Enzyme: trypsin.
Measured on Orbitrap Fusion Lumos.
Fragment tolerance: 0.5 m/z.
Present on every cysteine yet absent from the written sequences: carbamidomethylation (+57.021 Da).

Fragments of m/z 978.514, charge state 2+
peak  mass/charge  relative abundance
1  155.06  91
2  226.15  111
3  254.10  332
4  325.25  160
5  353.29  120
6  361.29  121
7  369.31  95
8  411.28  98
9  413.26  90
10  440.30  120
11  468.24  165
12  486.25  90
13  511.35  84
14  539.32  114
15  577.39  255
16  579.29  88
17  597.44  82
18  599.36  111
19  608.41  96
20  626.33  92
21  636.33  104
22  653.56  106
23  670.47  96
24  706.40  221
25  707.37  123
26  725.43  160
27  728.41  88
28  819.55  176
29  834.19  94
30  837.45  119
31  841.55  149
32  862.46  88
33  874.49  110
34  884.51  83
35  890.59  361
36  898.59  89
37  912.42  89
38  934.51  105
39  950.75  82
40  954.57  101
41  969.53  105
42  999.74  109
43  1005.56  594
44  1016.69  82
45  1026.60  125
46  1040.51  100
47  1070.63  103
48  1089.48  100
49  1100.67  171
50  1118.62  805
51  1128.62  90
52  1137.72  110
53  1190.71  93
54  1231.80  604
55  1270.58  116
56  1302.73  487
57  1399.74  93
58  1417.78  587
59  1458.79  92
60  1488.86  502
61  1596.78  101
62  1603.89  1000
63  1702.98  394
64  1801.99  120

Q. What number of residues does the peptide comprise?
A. The peptide has 19 residues.

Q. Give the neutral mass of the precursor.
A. From (m/z − 1.00728) × 2 we get 1955.013 Da.

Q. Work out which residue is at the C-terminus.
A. Lysine (K).

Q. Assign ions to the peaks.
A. {"361.29": "y3", "577.39": "y5", "706.40": "y6", "819.55": "y7", "890.59": "y8", "1005.56": "y9", "1118.62": "y10", "1231.80": "y11", "1302.73": "y12", "1417.78": "y13", "1488.86": "y14", "1603.89": "y15", "1702.98": "y16", "1801.99": "y17", "155.06": "b2", "254.10": "b3", "353.29": "b4", "468.24": "b5", "539.32": "b6", "725.43": "b8", "1137.72": "b12", "1100.67": "y10-18", "636.33": "b7-18", "226.15": "a3", "325.25": "a4", "440.30": "a5", "511.35": "a6", "626.33": "a7", "969.53": "precursor-18^2"}

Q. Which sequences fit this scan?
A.
  GPVVDADALLDALESETIK (confident)

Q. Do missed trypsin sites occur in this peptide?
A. Missed cleavages: none.

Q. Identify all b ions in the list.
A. b2, b3, b4, b5, b6, b8 and b12.

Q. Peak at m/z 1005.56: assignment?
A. The peak at m/z 1005.56 comes from y9, that is, the last 9 residues (DALESETIK), charge 1+.